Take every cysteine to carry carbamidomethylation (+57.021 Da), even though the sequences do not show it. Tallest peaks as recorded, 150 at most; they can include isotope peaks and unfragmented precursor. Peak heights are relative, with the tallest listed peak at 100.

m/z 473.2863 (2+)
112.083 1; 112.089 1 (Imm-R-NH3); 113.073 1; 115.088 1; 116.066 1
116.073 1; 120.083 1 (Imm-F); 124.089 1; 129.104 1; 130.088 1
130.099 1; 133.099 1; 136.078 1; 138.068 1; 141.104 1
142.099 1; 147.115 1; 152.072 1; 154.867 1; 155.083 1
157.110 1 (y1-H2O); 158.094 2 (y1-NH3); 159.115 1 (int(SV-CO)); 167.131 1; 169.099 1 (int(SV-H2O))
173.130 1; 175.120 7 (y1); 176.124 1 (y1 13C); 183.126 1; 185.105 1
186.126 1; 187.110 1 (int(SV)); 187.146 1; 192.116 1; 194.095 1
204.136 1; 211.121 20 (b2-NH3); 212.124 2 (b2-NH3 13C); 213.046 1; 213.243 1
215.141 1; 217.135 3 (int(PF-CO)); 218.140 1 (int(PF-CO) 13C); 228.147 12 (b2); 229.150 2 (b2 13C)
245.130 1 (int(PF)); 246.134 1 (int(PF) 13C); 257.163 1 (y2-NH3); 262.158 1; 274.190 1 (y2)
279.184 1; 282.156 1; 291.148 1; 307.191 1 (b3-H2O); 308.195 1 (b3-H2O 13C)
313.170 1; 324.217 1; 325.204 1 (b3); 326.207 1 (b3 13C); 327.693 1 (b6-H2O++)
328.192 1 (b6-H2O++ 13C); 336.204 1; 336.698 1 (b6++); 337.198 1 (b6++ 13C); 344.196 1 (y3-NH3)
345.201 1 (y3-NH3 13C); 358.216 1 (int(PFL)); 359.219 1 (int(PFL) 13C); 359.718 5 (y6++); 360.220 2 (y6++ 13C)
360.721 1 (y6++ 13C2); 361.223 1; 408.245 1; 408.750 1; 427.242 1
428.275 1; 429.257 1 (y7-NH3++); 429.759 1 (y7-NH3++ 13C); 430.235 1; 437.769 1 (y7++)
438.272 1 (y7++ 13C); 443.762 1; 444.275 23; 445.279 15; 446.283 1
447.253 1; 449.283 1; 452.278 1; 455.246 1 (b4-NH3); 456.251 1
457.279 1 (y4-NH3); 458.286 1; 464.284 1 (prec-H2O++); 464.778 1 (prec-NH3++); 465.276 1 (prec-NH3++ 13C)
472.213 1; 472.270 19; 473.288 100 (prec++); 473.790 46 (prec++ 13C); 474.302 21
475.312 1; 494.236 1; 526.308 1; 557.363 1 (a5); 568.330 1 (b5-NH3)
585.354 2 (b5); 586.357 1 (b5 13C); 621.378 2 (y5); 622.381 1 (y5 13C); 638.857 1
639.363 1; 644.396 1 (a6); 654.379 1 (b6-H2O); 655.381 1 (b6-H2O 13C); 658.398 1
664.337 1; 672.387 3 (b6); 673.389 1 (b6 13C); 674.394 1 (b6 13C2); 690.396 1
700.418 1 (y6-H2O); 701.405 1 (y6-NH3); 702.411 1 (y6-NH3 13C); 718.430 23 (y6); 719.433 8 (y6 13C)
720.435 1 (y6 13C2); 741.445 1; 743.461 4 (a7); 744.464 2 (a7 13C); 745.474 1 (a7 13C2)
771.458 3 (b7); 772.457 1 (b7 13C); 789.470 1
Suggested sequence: ARPFLSVR, almost certain
Modifications: none
Elemental formula: C43H72N14O10
Precursor error: +2.6 ppm
Protein's organism: Homo sapiens
Order not shown by the fragments: F4-L5

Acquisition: Sample from Homo sapiens. The peptides result from digestion with trypsin. Fragmentation | HCD.